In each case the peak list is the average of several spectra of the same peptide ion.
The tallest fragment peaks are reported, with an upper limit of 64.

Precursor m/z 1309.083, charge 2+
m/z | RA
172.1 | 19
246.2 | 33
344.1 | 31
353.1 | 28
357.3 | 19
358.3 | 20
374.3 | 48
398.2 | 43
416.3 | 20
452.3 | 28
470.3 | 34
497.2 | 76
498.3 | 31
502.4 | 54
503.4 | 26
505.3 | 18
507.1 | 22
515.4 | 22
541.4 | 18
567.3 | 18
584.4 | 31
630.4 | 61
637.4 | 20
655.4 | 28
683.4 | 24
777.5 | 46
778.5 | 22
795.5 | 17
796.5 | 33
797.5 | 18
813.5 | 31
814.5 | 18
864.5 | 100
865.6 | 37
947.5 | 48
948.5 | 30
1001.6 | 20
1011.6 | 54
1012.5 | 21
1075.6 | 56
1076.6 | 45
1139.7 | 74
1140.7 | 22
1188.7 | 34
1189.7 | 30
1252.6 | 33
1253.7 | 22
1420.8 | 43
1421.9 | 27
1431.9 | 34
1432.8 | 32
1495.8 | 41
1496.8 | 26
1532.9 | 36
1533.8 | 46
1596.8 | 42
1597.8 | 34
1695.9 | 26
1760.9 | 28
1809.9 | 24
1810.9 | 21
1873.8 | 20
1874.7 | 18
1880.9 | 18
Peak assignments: y2+ (246.2) | y3-NH3+ (357.3) | y3+ (374.3) | b4-H2O+ (398.2) | b4+ (416.3) | b5-H2O+ (497.2) | b5-H2O+ isotope (498.3) | y4+ (502.4) | b5+ (515.4) | b6-H2O+ (584.4) | y5+ (630.4) | b7-H2O+ (655.4) | y6+ (777.5) | y6+ isotope (778.5) | y7+ (864.5) | y7+ isotope (865.6) | y8+ (1011.6) | y8+ isotope (1012.5) | y9+ (1139.7) | y9+ isotope (1140.7) | y10+ (1252.6) | y10+ isotope (1253.7) | y12+ (1495.8) | y12+ isotope (1496.8) | y13+ (1596.8) | y13+ isotope (1597.8) | y15+ (1873.8) | y15+ isotope (1874.7)
Top hit: EDGNVSAANYTNELQM(ox)SFQQQAR, probability 99%
Modifications: oxidation on M16 | Molecular formula: C107H165N33O42S | Monoisotopic mass: 2616.1511 Da | Intensity explained: 51% | Cleavages seen: 14 of 22 | Order taken from the database: E1-N4, S6-A8, N9-Y10, N12-E13, A22-R23

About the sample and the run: The biological source of the sample is Zea mays. The fragments were produced by HCD. Fragment masses are of low resolution, good to about 0.5 m/z.